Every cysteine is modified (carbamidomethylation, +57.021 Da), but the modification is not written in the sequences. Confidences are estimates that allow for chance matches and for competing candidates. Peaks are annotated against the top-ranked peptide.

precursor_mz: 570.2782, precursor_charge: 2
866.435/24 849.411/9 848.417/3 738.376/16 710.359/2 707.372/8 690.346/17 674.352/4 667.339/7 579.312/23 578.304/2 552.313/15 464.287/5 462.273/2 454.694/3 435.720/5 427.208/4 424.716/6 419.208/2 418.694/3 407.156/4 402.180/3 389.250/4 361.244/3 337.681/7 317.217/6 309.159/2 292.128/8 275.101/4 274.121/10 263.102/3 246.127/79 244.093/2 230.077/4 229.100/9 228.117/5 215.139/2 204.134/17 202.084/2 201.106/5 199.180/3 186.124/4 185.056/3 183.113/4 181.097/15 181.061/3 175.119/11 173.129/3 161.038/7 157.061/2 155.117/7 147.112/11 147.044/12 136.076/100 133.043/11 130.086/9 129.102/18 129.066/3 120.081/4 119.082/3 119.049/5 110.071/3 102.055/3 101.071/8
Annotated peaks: 175.119: y1 +R, 389.250: y3 +TL, 552.313: y4 +Y, 667.339: y5 +D, 738.376: y6 +A, 866.435: y7 +Q, 274.121: b2 +CI, 402.180: b3 +Q, 848.417: y7-H2O, 849.411: y7-NH3, 424.716: y7-H2O++, 133.043: a1, 246.127: a2, 215.139: TL internal, 101.071: immonium Q, 136.076: immonium Y
Possible sequences:
1. CIQADYTLR, firm
Modifications: only the fixed ones; Molecular formula: C48H78N14O16S; Precursor mass error: -2.0 ppm; Share of listed intensity explained: 52%; Bonds covered: 6 of 8; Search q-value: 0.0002; Observed mass: 1138.542 Da; Residues whose order the peaks leave open: C1-I2, T7-L8

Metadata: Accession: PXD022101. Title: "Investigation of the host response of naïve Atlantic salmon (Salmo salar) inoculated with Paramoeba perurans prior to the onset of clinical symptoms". Origin (species): Salmo salar. Sample conditions: material: blood serum. Protein cleavage by trypsin. MS/MS on Q Exactive, fragmentation by HCD.